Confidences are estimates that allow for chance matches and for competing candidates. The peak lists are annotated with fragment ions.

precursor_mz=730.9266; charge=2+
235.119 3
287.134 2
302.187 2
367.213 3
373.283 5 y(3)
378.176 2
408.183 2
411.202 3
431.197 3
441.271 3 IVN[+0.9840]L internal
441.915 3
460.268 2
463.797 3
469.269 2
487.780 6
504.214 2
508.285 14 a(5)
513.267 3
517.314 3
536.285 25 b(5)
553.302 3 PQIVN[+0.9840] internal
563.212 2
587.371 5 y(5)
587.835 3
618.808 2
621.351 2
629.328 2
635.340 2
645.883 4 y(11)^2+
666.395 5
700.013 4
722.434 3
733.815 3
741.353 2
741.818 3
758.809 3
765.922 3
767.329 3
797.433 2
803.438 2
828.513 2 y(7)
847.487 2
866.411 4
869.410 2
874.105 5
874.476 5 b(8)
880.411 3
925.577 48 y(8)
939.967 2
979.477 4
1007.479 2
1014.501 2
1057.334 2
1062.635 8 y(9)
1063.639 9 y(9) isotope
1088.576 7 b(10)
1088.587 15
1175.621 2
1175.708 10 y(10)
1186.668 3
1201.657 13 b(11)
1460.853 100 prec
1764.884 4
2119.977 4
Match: IGDLHPQIVN[+0.9840]LLK
ID confidence: 0.98
Other candidates: -
Elemental formula: C67H113N17O19
Backbone bonds with an ion: 8 of 12
Protein: Collagen alpha-3(VI) chain (COL6A3, P12111)
Position in protein: 1002-1014
Species: Homo sapiens
Neutral mass: 1459.839 Da
Order taken from the database: I1-G2, Q7-I8, V9-N10, L12-K13

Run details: Organism(s): Homo sapiens. The enzyme used for digestion was trypsin. The instrument was timsTOF Pro. Where isotope peaks gave a fragment's charge, it was converted to its singly charged m/z.